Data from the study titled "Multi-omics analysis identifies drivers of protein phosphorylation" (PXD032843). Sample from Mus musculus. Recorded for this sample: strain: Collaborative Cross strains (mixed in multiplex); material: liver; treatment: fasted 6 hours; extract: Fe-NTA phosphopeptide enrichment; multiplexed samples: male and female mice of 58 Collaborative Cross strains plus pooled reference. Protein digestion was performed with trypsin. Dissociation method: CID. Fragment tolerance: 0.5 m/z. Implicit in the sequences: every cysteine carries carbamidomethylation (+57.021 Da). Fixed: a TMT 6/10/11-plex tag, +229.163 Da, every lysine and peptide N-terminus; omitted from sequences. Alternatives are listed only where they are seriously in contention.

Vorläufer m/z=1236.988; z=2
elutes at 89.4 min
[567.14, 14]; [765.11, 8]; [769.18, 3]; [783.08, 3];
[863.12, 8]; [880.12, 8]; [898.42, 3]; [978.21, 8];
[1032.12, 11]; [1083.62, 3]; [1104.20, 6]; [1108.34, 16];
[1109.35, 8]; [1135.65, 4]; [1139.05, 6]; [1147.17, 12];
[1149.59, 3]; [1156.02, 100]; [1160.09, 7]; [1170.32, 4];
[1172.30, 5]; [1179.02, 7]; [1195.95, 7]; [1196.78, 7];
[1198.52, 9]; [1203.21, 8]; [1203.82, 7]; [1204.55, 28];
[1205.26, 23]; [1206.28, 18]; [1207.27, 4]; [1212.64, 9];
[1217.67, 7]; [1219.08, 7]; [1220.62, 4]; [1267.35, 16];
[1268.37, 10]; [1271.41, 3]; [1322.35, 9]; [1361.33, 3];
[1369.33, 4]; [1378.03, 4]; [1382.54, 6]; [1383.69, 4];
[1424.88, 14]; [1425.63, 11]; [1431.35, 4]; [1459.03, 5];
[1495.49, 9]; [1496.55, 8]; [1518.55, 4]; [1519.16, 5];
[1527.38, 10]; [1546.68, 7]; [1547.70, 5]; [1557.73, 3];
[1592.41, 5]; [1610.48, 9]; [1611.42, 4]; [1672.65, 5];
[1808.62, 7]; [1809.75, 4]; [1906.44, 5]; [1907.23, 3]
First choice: S[Phospho]MGYDDLDYGMM[Oxidation]SDYGTAR - likely; alternatively S[Phospho]MGYDDLDYGM[Oxidation]MSDYGTAR - long shot
Too few site-determining ions to place the modification firmly.
Precursor neutral mass: 2471.961 Da
Annotated peaks (top candidate):
567.14	y5
769.18	y7 +SD
1104.20	y10 +GMM[Oxidation]
1267.35	y11 +Y
1382.54	y12 +D
1495.49	y13 +L
1610.48	y14 +D
978.21	b6
1206.28	b8 +LD
1369.33	b9 +Y
1906.44	b14
1592.41	y14-H2O
765.11	b5-H3PO4
880.12	b6-H3PO4
1108.34	b8-H3PO4
1271.41	b9-H3PO4
1808.62	b14-H3PO4
1109.35	b8-H3PO4 isotope
1207.27	b8 isotope
1268.37	y11 isotope
1383.69	y12 isotope
1496.55	y13 isotope
1611.42	y14 isotope
1809.75	b14-H3PO4 isotope